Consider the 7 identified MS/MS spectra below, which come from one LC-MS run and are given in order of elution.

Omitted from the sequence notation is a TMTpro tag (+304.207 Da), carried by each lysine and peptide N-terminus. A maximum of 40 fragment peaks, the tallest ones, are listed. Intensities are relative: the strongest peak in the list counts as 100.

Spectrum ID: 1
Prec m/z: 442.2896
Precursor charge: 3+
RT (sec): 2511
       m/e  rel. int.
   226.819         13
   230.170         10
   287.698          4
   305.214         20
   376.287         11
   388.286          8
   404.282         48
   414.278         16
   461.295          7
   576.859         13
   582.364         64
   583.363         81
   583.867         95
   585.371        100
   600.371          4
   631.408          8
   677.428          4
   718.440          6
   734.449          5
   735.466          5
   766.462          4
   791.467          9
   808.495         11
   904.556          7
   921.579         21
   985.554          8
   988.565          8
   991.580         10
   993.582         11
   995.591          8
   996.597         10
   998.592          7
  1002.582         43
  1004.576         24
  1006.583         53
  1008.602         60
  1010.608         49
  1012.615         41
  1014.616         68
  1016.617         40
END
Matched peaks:
ion	m/z
b(1)	404.282
y(6)	921.579
whole tag	305.214
a(1)	376.287
y(5)	808.495
y(5)-NH3	791.467
b(4)	631.408
y(6)-NH3	904.556
y(6) 2+	461.295
b(5)	718.440
y(4)-NH3	734.449
y(3)-NH3	677.428
Leading candidate: VLGGSKR (90%)
Formula: C46[13C]14H107N13[15N]4O15
Matched intensity: 15%
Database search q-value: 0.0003

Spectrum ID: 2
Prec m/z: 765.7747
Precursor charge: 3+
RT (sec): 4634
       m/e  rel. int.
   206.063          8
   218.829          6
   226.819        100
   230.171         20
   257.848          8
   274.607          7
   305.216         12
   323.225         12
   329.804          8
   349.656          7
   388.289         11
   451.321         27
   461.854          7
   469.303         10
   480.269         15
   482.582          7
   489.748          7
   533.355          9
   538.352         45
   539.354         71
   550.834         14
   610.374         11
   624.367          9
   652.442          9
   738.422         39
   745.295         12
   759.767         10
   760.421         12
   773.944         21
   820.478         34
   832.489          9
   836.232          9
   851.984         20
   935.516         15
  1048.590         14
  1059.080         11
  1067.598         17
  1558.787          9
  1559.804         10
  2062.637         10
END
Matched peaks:
ion	m/z
b(7) 2+	738.422
y(8)	820.478
b(8) 2+	773.944
b(10) 2+	851.984
y(9)	935.516
y(4)	480.269
y(10)	1048.590
b(4) 2+	550.834
whole tag	305.216
parent-H2O 3+	759.767
b(3) 2+	469.303
b(5) 2+	624.367
y(14)	1558.787
Leading candidate: KAEYFLDAVGIPHAR (99%)
Formula: C94[13C]14H169N23[15N]4O27
Matched intensity: 32%
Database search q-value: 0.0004

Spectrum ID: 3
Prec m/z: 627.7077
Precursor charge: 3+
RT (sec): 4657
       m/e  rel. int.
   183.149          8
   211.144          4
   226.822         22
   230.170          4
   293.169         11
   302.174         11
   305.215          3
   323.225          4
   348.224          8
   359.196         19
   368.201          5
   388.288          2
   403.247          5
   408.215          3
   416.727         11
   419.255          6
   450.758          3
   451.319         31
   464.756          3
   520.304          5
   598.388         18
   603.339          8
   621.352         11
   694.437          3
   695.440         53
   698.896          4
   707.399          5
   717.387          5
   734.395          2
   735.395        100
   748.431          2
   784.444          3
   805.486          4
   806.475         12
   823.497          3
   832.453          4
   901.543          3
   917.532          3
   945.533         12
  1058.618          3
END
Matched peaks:
ion	m/z
b(4)	735.395
y(3)	695.440
y(1)	451.319
y(2)	598.388
y(4)-NH3	806.475
b(6)	945.533
b(3)	621.352
y(3) 2+	348.224
b(3)-H2O	603.339
internal-PL-CO	183.149
b(1)	419.255
b(2)	520.304
b(4)-H2O	717.387
a(4)	707.399
y(4)-H2O	805.486
internal-PL	211.144
b(5)	832.453
b(7)	1058.618
a(6)	917.532
whole tag	305.215
y(4)	823.497
Leading candidate: NTTNPLLQPFK (99%)
Formula: C74[13C]14H143N17[15N]4O23
Matched intensity: 72%
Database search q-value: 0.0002

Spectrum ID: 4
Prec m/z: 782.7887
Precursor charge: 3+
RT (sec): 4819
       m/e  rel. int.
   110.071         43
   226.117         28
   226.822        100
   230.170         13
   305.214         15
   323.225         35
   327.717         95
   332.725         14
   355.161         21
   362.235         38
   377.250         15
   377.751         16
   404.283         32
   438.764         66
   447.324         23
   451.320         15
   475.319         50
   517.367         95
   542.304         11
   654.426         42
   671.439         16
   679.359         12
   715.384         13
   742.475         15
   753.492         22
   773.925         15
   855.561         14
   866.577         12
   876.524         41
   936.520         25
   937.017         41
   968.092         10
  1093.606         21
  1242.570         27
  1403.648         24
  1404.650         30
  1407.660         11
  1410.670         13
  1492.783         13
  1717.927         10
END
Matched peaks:
ion	m/z
y(5) 2+	438.764
b(2)	475.319
y(5)	876.524
y(14) 2+ M+1	937.017
b(1)	362.235
y(14) 2+	936.520
a(2)	447.324
b(4)	671.439
b(5)	742.475
whole tag	305.214
y(1)	451.320
y(3) 2+	332.725
b(6)	855.561
Leading candidate: GIPVALWTVNDPDRGK (99%)
Formula: C94[13C]14H174N24[15N]4O29
Matched intensity: 32%
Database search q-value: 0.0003

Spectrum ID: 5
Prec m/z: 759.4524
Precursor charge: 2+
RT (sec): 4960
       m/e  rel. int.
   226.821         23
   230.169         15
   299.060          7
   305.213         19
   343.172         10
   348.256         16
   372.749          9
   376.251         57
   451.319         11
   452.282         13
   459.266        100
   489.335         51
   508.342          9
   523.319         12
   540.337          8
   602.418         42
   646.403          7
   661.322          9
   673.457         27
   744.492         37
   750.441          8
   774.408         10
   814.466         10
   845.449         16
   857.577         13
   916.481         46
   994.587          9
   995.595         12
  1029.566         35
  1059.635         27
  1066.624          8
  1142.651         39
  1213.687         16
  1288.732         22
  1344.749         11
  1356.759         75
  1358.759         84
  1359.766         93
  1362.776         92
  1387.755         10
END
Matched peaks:
ion	m/z
y(4)	459.266
b(1)	376.251
b(2)	489.335
y(9)	916.481
b(3)	602.418
y(11)	1142.651
b(5)	744.492
y(10)	1029.566
b(4)	673.457
b(8)	1059.635
whole tag	305.213
y(8)	845.449
a(1)	348.256
b(6)	857.577
y(7)	774.408
y(3)-NH3	343.172
y(6)	661.322
parent-H2O 2+	750.441
Leading candidate: ALIAALSDVNAR (99%)
Formula: C60[13C]7H117N17[15N]2O20
Matched intensity: 50%
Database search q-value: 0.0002

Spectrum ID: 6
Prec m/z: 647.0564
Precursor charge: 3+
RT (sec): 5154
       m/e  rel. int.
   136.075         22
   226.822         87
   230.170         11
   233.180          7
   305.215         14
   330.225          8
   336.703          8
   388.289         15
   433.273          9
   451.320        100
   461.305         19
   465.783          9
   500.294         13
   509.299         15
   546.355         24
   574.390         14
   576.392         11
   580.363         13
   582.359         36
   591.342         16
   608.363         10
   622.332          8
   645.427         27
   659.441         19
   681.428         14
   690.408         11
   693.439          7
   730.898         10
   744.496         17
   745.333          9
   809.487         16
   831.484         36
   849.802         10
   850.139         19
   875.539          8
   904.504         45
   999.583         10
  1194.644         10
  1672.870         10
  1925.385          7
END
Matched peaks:
ion	m/z
y(1)	451.320
y(2)	582.359
b(6)	831.484
b(3)	546.355
b(4)	659.441
y(5)	809.487
y(3)	681.428
whole tag	305.215
b(8)-H2O	999.583
b(2)	433.273
Leading candidate: GALLGDVSLGAVMK (99%)
Formula: C74[13C]14H153N17[15N]4O24S
Matched intensity: 37%
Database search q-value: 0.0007

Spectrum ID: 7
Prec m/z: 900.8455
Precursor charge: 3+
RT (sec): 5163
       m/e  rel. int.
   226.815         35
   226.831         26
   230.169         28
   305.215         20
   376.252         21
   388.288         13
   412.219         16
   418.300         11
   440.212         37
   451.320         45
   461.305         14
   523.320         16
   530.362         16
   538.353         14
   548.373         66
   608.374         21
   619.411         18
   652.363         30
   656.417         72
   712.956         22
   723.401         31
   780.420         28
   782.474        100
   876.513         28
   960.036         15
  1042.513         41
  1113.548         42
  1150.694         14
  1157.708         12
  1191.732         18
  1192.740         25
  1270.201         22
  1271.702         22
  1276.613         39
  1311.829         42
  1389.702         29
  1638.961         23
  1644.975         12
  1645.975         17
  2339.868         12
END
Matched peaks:
ion	m/z
y(4)	782.474
y(6) 2+	656.417
y(1)	451.320
b(8)	1113.548
y(6)	1311.829
b(7)	1042.513
b(9)	1276.613
b(4)	723.401
b(3)	652.363
b(10)	1389.702
b(5)	780.420
y(7) 2+	712.956
b(1)	376.252
whole tag	305.215
internal-PK	530.362
b(2)	523.320
b(12) 2+	960.036
y(2)	538.353
Leading candidate: AFEAGFDAYLPKPFSK (99%)
Formula: C111[13C]21H197N21[15N]6O32
Matched intensity: 56%
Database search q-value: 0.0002

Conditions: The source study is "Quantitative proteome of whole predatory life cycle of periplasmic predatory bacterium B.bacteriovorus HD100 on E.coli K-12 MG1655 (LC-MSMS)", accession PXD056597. The sample was prepared from Bdellovibrio bacteriovorus HD100. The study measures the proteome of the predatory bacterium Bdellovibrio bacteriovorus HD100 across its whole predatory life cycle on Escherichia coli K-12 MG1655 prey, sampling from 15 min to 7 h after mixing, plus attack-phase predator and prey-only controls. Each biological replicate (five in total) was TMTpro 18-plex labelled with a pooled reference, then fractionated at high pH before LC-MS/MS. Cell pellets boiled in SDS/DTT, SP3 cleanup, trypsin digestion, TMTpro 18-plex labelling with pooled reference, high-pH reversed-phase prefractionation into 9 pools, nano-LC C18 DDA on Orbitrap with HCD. Sample details: strain: HD100 and K-12 MG1655; material: cell pellet; genotype: wild type; medium: Ca/HEPES buffer. The digestion used trypsin. Tandem mass spectra were obtained on Orbitrap Fusion Lumos.